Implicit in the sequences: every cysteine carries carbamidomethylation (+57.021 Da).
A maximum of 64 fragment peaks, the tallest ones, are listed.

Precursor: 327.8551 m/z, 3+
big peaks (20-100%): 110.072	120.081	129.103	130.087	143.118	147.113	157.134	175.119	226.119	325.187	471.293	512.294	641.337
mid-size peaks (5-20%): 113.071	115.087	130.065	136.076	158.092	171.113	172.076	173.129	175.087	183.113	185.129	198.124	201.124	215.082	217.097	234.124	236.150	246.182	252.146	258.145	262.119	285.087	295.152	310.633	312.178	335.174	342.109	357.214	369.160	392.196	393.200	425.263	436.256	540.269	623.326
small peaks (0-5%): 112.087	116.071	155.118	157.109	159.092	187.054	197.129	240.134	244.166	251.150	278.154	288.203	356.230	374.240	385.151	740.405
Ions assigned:
175.119: y1 +R
312.178: y2 +H
425.263: y3 +I
512.294: y4 +S
641.337: y5 +E
740.405: y6 +V
171.113: b2 +AV
157.109: y1-H2O
158.092: y1-NH3
295.152: y2-NH3
623.326: y5-H2O
143.118: a2
110.072: H immonium
112.087: R-NH3 immonium
Candidate sequences:
1. AVAVESIHR	firm
Elemental formula: C42H72N14O13
Theoretical neutral mass: 980.5403 Da
Error: +3.2 ppm
Explained intensity: 30%
Bonds covered: 7 of 8
Protein match: Protein MON2 homolog (Mon2, Q80TL7)
Organism: Mus musculus
Precursor neutral mass: 980.543 Da

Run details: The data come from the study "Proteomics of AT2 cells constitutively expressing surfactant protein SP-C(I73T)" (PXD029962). Sampled organism(s): Mus musculus. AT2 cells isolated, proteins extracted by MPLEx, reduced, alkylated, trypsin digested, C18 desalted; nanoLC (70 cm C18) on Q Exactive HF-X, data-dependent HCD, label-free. Recorded for this sample: strain: C57BL/6J; material: isolated lung alveolar type 2 cells; genotype: Sftpc I73T knock-in (I73T/CreERT). Digest: trypsin. Fragmentation: HCD.